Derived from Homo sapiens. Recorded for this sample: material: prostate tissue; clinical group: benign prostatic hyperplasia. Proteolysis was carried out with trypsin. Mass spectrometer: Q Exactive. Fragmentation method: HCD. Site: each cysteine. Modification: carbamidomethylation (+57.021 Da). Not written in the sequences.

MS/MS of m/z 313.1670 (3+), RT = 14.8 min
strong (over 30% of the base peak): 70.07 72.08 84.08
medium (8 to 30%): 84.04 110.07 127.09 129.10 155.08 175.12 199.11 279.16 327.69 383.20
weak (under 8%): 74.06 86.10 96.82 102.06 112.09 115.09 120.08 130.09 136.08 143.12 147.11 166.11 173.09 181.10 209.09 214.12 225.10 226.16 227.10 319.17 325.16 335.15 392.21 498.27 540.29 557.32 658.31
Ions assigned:
mz,ion
175.12,y1
166.11,y2++
557.32,y4
279.16,y4++
327.69,y5++
392.21,y6++
155.08,b2
540.29,y4-NH3
319.17,y5-NH3++
383.20,y6-H2O++
127.09,a2
199.11,internal-PE-CO
209.09,internal-PE-H2O
227.10,internal-PE
70.07,P immonium
84.04,E-H2O immonium
102.06,E immonium
112.09,R-NH3 immonium
Leading candidate: GPEPPERR [confident, 99%]
Precursor error: +1.5 ppm
Matched intensity: 61%
Cleavages seen: 5 of 7
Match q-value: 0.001
Source protein: Solute carrier family 22 member 3 (SLC22A3, O75751)
Residues: 80-87
Measured neutral mass: 936.479 Da